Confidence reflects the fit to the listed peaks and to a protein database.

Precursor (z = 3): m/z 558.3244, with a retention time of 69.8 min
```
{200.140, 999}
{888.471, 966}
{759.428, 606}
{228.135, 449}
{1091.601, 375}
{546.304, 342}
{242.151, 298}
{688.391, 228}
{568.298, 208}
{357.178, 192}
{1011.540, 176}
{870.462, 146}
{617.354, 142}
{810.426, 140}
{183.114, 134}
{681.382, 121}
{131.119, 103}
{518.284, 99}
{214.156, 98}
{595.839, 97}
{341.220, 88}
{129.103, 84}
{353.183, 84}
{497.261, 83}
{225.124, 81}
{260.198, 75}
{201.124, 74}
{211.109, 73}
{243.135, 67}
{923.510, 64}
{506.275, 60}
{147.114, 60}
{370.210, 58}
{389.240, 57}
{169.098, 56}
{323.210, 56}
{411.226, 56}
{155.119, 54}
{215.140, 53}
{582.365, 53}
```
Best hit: IQQIVPALELANAHR (confident)
Precursor mass error: +5.6 ppm | Share of listed intensity explained: 31% | Backbone bonds with an ion: 9 of 14 | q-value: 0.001 | Neutral mass: 1671.951 Da
Ions assigned:
```
{200.140, 999} (?)
{888.471, 966} (?)
{759.428, 606} (?)
{228.135, 449} (?)
{1091.601, 375} (y10)
{546.304, 342} (y10 2+)
{242.151, 298} (b2)
{688.391, 228} (?)
{568.298, 208} (y5)
{357.178, 192} (?)
{1011.540, 176} (?)
{870.462, 146} (?)
{617.354, 142} (?)
{810.426, 140} (y7)
{183.114, 134} (?)
{681.382, 121} (y6)
{131.119, 103} (?)
{518.284, 99} (?)
{214.156, 98} (a2)
{595.839, 97} (y11 2+)
{341.220, 88} (internal-QIV)
{129.103, 84} (?)
{353.183, 84} (b3-NH3)
{497.261, 83} (y4)
{225.124, 81} (b2-NH3)
{260.198, 75} (?)
{201.124, 74} (?)
{211.109, 73} (?)
{243.135, 67} (?)
{923.510, 64} (y8)
{506.275, 60} (?)
{147.114, 60} (?)
{370.210, 58} (b3)
{389.240, 57} (?)
{169.098, 56} (?)
{323.210, 56} (?)
{411.226, 56} (internal-PALE)
{155.119, 54} (?)
{215.140, 53} (?)
{582.365, 53} (b5)
```

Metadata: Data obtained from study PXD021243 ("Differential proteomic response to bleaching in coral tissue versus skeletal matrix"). Experimental condition: organism: Montipora capitata; material: skeletal matrix; treatment: non-bleached. Proteolysis was carried out with trypsin. Fragmentation: HCD; instrument: Q Exactive.